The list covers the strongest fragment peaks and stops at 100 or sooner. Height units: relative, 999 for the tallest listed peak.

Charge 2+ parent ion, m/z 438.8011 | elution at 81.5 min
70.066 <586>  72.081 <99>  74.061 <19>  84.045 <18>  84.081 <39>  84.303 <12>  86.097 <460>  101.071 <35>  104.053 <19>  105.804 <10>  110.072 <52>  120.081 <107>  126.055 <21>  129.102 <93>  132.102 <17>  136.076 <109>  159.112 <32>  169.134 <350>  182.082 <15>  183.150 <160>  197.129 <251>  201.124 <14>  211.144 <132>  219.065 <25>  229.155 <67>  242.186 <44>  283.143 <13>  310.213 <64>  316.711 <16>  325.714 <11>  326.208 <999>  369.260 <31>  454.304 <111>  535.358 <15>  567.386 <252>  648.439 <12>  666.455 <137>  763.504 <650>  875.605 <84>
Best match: LPVIKPPL
Conf.: confident, 99%
Mods: none
Error: +3.7 ppm
Species: Homo sapiens
Fragment ions: {"70.066": "immonium P", "72.081": "immonium V", "84.081": "immonium K-NH3", "86.097": "immonium L/I", "132.102": "y1", "169.134": "int PV-CO", "183.150": "a2", "197.129": "int PV", "211.144": "b2", "229.155": "y2", "242.186": "int IK", "310.213": "b3", "326.208": "y3", "454.304": "y4", "535.358": "int PVIKP", "567.386": "y5", "648.439": "b6", "666.455": "y6", "763.504": "y7"}

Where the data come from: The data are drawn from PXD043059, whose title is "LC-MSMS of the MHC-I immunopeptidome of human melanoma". Sample from Homo sapiens. Peptides analyzed as is, no protease digest. MS instrument: orbitrap.